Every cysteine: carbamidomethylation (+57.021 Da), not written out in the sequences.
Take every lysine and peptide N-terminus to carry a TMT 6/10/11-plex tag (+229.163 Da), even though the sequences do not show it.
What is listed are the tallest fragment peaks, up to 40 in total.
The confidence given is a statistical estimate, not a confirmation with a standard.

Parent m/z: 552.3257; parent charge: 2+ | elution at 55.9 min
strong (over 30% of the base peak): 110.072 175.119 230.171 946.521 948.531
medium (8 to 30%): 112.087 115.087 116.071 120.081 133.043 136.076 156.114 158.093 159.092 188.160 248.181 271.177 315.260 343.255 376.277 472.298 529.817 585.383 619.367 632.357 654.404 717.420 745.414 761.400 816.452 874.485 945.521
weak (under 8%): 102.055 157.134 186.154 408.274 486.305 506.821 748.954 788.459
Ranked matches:
* LELCALR (confident, 99%)
Mods: only the fixed ones | Chemical formula: C45[13C]4H87N12[15N]O13S | Monoisotopic mass: 1102.6372 Da | Precursor mass error: -0.3 ppm | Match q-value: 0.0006 | Protein match: Exocyst complex component 2 (EXOC2, I3JGS7) | Residues: 819-825 | Species: Oreochromis niloticus
Marked peaks: 102.055 imm E; 112.087 imm R-NH3; 133.043 imm C(cam); 158.093 y1-NH3; 175.119 y1; 230.171 intact tag; 271.177 y2-NH3; 315.260 a1; 343.255 b1; 472.298 b2; 585.383 b3; 632.357 y5; 717.420 a4; 745.414 b4; 761.400 y6; 788.459 a5; 816.452 b5

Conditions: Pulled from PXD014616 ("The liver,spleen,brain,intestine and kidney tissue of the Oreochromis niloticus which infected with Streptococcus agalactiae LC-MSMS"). The sample is from Oreochromis niloticus niloticus. Sample conditions: fraction: 5. Digestion was done with trypsin. Instrument: Q Exactive; fragmentation: HCD.